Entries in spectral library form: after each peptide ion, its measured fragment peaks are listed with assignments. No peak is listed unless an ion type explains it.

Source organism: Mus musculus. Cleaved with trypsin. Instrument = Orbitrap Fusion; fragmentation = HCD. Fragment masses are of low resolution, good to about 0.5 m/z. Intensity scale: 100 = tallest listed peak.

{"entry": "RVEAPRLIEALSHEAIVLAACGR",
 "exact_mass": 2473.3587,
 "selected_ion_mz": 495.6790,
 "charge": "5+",
 "x": [175.07, 335.15, 406.20, 477.26, 478.26, 534.89, 558.68, 596.17, 625.07, 659.60, 668.63, 737.07],
 "h": [2, 9, 15, 17, 5, 42, 100, 18, 3, 3, 10, 5],
 "ann": ["y1", "y3", "y4", "y5", "y5 isotope", "b14^3+", "b15^3+", "b16^3+", "b11^2+", "b12-18^2+", "b12^2+", "b13^2+"]}
Confidence: 99%

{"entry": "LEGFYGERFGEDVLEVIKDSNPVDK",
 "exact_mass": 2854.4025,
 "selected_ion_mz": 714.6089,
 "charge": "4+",
 "x": [129.15, 136.07, 147.13, 215.13, 243.13, 262.16, 458.25, 687.61, 749.53, 774.36, 804.09, 853.04, 902.47, 909.15, 915.04, 1015.52],
 "h": [40, 37, 18, 67, 43, 17, 13, 18, 32, 29, 62, 20, 23, 27, 100, 19],
 "ann": ["y1-18", "imm(Y)", "y1", "a2", "b2", "y2", "y4", "y18^3+", "y20^3+", "y7", "y21^3+", "y22^3+", "y8", "y24-18^3+ or y24-17^3+", "y24^3+", "y9"]}
Confidence: 99%

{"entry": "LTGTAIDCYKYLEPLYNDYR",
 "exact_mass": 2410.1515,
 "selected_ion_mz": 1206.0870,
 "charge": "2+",
 "x": [136.13, 175.09, 244.06, 338.14, 355.21, 426.27, 444.16, 940.44, 941.43, 1061.66, 1069.61, 1149.47, 1182.60, 1197.40, 1229.57, 1342.57, 1343.64, 1345.62, 1346.63],
 "h": [28, 26, 22, 59, 20, 36, 19, 100, 46, 21, 52, 23, 43, 33, 22, 19, 17, 42, 29],
 "ann": ["imm(Y)", "y1", "a3", "y2", "b4-18", "b5-18", "b5", "y7", "y7 isotope", "y17-18^2+", "y8", "y19^2+", "y9", "precursor-18^2+", "b11", "b12", "b12 isotope", "y10", "y10 isotope"]}
Confidence: 99%

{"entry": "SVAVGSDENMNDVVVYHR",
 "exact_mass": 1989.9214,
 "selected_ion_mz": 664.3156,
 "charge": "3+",
 "x": [159.12, 175.16, 187.13, 258.13, 312.21, 475.24, 476.20, 574.30, 575.33, 673.40, 674.44, 772.48, 789.65, 818.09, 903.09, 1001.51, 1002.49, 1132.57, 1246.59],
 "h": [100, 23, 79, 72, 28, 54, 14, 48, 15, 47, 15, 21, 21, 88, 31, 29, 16, 19, 15],
 "ann": ["a2", "y1", "b2", "b3", "y2", "y3", "y3 isotope", "y4", "y4 isotope", "y5", "y5 isotope", "y6", "y13^2+", "y14^2+", "y16^2+", "y8", "y8 isotope", "y9", "y10"]}
Confidence: 99%

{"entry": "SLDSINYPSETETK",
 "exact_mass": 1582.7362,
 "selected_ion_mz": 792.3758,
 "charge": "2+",
 "x": [129.14, 173.13, 201.12, 248.14, 298.17, 316.19, 377.19, 385.18, 386.15, 403.22, 478.23, 488.34, 498.24, 516.27, 694.29, 773.40, 774.33, 936.39, 954.45, 955.46, 1051.51, 1068.48, 1069.48, 1181.61, 1268.57, 1269.60, 1383.66],
 "h": [26, 66, 40, 10, 13, 30, 10, 35, 9, 27, 16, 13, 14, 9, 9, 14, 16, 10, 50, 24, 12, 100, 45, 15, 16, 13, 16],
 "ann": ["y1-18", "a2", "b2", "y2", "b3-18", "b3", "y3", "b4-18", "b4-18 isotope", "b4", "y4", "a5", "b5-18", "b5", "y6", "y7-18", "y7-17", "y8-18", "y8", "y8 isotope", "y9-17", "y9", "y9 isotope", "y10", "y11", "y11 isotope", "y12"]}
Confidence: 99%